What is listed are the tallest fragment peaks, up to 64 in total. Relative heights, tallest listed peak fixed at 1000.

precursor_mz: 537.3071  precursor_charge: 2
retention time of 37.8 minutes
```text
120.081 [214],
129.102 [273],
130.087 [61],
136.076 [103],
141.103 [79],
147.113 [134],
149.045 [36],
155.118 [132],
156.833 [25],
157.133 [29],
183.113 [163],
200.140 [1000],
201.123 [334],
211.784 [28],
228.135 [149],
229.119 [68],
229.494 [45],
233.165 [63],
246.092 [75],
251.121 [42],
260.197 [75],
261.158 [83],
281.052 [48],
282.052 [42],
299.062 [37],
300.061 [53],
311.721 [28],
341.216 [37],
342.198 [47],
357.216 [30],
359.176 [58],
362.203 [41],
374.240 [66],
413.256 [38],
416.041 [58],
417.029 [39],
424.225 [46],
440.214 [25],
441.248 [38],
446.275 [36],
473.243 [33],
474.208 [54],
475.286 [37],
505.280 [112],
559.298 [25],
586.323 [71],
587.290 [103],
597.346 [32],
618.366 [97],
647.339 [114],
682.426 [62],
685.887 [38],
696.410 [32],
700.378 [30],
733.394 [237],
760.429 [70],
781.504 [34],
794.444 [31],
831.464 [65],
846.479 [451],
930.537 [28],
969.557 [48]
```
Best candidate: NILDIMNIK
Probability: 99%
Runners-up: none
Modified residues: none | Monoisotopic mass: 1072.5951 Da | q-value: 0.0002
Assignments: {"129.102": "y1-H2O", "130.087": "y1-NH3", "147.113": "y1", "200.140": "a2", "201.123": "int(LD-CO)", "228.135": "b2", "229.119": "int(LD)", "246.092": "int(MN)", "260.197": "y2", "341.216": "b3", "357.216": "y3-NH3", "359.176": "int(IMN)", "374.240": "y3", "473.243": "int(LDIM)", "505.280": "y4", "618.366": "y5", "733.394": "y6", "846.479": "y7"}
Likely interfering peptide: LKPPFVVALGDLTNK/3 at m/z 537.99, with y2 261.158, y3 362.203, y4 475.286, y6 647.339, b6 682.426, b7 781.504, y8 831.464

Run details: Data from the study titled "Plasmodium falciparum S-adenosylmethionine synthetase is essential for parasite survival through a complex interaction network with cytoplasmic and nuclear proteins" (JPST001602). The proteins underwent trypsin digestion. Fragmentation: HCD.